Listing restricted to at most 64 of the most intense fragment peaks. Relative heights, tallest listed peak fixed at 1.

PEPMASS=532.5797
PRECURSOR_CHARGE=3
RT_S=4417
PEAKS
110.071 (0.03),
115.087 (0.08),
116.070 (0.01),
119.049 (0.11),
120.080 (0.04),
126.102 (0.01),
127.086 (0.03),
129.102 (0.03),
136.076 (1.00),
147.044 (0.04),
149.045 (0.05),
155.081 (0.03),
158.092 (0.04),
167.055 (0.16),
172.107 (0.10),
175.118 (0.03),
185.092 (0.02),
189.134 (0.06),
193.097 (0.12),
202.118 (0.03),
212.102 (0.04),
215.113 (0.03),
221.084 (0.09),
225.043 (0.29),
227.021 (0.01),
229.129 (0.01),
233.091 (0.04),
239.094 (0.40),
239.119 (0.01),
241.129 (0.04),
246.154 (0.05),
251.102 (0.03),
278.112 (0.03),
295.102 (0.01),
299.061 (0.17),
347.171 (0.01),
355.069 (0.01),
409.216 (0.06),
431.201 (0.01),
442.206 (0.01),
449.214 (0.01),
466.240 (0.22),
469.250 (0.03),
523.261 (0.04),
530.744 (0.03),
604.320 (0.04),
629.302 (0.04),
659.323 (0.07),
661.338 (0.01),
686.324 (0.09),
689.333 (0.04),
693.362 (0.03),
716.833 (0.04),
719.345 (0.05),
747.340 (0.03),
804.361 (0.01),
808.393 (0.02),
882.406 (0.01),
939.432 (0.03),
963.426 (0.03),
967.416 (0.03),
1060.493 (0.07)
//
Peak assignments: 189.13 = y1, 246.15 = y2, 409.22 = y3, 466.24 = y4, 629.30 = y5, 686.32 = y6, 963.43 = y9, 530.74 = y10++, 659.32 = y12++, 716.83 = y13++, 747.34 = b7, 967.42 = b9, 172.11 = y1-NH3, 229.13 = y2-NH3, 449.21 = y4-NH3, 251.10 = a2, 719.35 = a7, 939.43 = a9, 127.09 = internal PG-CO, 155.08 = internal PG, 212.10 = internal PGG, 278.11 = internal GGY, 136.08 = immonium Y
Peptide matches: {"YDSR[+14.0157]PGGYGYGYGR[+14.0157]": "85%"}
Modified residues: methylation on R4 and methylation on R14; Formula: C72H98N20O22; Intensity explained: 48%; Protein match: RNA-binding protein 3 (Rbm3, O89086); Organism: Mus musculus; Residues the ladder does not order: S3-R4

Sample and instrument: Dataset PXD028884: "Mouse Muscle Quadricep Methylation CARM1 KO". The sample was sourced from Mus musculus. The study asks how loss of the arginine methyltransferase CARM1 in skeletal muscle changes the protein arginine methylome. Quadriceps muscle from mice with a muscle-specific CARM1 knockout and from controls was digested, and methyl peptides were enriched by high pH strong cation exchange and by immunoaffinity purification for monomethyl, asymmetric dimethyl and symmetric dimethyl arginine. Experimental condition: material: quadriceps muscle; genotype: CARM1 muscle knockout; extract: monomethyl arginine immunoaffinity enrichment. Protein cleavage by trypsin. How were the spectra acquired? On Q Exactive HF, using HCD.